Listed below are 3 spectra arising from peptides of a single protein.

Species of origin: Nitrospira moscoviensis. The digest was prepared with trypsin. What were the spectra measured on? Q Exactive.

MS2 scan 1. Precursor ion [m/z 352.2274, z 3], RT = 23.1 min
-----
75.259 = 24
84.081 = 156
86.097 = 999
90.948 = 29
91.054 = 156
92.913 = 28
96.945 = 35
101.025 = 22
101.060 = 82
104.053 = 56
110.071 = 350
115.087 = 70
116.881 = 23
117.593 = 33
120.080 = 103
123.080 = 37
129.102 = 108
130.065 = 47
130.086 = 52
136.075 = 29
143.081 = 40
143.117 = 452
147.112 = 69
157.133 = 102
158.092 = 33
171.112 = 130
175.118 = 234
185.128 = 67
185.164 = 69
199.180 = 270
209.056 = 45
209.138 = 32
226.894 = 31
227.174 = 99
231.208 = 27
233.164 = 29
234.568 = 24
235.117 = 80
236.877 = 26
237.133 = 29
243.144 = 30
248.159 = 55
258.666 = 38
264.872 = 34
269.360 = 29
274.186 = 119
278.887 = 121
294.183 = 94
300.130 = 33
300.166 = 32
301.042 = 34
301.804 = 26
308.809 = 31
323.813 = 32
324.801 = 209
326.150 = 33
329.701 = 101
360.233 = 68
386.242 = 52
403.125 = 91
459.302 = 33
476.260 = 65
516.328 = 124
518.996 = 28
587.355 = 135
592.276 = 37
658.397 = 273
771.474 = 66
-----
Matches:
  AVILAAGVGKR, 99%
Fragment ions:
175.118	y1
360.233	y3
459.302	y4
516.328	y5
258.666	y5++
587.355	y6
294.183	y6++
658.397	y7
329.701	y7++
771.474	y8
386.242	y8++
171.112	b2
158.092	y1-NH3
143.117	a2
115.087	internal AA-CO
143.081	internal AA
157.133	internal LA-CO
185.128	internal LA
199.180	internal IL-CO
227.174	internal IL
84.081	imm(K-NH3)
86.097	imm(L/I)

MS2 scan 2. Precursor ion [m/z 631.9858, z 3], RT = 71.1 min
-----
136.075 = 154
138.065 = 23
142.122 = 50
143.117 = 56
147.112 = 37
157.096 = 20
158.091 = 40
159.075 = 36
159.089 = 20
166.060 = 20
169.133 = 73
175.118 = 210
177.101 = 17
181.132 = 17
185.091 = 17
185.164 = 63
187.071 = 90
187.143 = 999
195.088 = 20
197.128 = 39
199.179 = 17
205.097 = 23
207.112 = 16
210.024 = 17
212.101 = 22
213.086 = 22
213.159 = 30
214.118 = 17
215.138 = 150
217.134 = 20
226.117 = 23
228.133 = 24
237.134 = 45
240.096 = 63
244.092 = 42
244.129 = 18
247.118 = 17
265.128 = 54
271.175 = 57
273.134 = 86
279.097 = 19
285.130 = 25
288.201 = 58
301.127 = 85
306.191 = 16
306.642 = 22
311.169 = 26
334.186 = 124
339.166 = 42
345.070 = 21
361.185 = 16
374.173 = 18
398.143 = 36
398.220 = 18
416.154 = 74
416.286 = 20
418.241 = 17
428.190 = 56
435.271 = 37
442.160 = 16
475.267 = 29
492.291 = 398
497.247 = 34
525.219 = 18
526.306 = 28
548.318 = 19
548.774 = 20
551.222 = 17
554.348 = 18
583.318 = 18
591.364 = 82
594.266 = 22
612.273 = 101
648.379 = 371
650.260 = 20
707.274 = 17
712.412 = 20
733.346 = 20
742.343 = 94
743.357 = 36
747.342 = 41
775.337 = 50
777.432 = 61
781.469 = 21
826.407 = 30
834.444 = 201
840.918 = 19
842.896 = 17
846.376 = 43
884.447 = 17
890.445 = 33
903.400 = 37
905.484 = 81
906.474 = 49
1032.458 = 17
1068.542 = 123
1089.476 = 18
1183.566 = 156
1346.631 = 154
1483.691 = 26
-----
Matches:
  TLPVHYDYAGEGVGFLR, 99%
Fragment ions:
175.118	y1
288.201	y2
435.271	y3
492.291	y4
591.364	y5
648.379	y6
834.444	y8
905.484	y9
1068.542	y10
1183.566	y11
1346.631	y12
1483.691	y13
742.343	y13++
215.138	b2
548.318	b5
826.407	b7
158.091	y1-NH3
271.175	y2-NH3
418.241	y3-NH3
475.267	y4-NH3
733.346	y13-H2O++
197.128	b2-H2O
187.143	a2
157.096	internal GV
159.075	internal GE-CO
177.101	internal GF-CO
187.071	internal GE
205.097	internal GF
214.118	internal GVG
237.134	internal VH
244.092	internal GEG
273.134	internal HY-CO
279.097	internal YD
301.127	internal HY
334.186	internal PVH
361.185	internal GVGF
416.154	internal HYD
442.160	internal YDY
497.247	internal PVHY
612.273	internal PVHYD
775.337	internal PVHYDY
136.075	imm(Y)

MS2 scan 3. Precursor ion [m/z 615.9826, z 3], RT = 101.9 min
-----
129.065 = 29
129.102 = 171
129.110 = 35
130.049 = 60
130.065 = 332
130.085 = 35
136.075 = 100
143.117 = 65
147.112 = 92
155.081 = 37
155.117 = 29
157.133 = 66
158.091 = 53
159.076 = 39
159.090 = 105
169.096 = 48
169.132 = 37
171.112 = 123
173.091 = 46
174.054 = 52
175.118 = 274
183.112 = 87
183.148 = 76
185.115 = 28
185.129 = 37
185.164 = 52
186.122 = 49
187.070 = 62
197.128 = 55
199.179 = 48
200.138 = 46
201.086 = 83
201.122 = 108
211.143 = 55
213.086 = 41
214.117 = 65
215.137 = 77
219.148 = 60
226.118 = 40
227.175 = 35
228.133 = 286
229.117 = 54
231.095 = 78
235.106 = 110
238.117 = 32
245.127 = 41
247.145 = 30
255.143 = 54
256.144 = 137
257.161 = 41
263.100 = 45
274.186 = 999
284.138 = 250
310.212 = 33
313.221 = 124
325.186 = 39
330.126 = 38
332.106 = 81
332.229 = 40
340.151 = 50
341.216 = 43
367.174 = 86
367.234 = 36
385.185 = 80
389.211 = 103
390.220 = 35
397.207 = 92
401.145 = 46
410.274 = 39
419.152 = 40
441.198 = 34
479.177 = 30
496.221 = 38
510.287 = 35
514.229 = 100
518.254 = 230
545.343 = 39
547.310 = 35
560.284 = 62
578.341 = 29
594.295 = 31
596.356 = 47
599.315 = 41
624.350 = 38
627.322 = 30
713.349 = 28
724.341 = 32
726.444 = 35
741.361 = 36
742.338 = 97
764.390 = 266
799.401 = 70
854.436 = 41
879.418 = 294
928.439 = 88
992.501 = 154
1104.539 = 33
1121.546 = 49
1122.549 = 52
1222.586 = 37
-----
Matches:
  IGGLPWTEIDFVEDVR, 99%
Fragment ions:
175.118	y1
274.186	y2
389.211	y3
518.254	y4
764.390	y6
879.418	y7
992.501	y8
1121.546	y9
1222.586	y10
171.112	b2
228.133	b3
341.216	b4
624.350	b6
854.436	b8
158.091	y1-NH3
257.161	y2-NH3
599.315	y5-H2O
143.117	a2
200.138	a3
313.221	a4
596.356	a6
183.148	internal LP-CO
201.122	internal ID-CO
211.143	internal LP
213.086	internal TE-H2O
219.148	internal FV-CO
229.117	internal ID
231.095	internal TE
235.106	internal DF-CO
247.145	internal FV
256.144	internal PW-CO
263.100	internal DF
284.138	internal PW
325.186	internal GGLP
367.174	internal PWT-H2O
385.185	internal PWT
514.229	internal PWTE
742.338	internal PWTEID
159.090	imm(W)
1122.549	y9 isotope

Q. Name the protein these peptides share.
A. Putative Sugar nucleotidyltransferase (NITMOv2_0604, A0A0K2G7Y4).

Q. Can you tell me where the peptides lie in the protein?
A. AVILAAGVGKR (3-13), TLPVHYDYAGEGVGFLR (154-170), IGGLPWTEIDFVEDVR (214-229).

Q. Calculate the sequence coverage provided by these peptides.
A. Sequence coverage: 44/239 residues, 18%.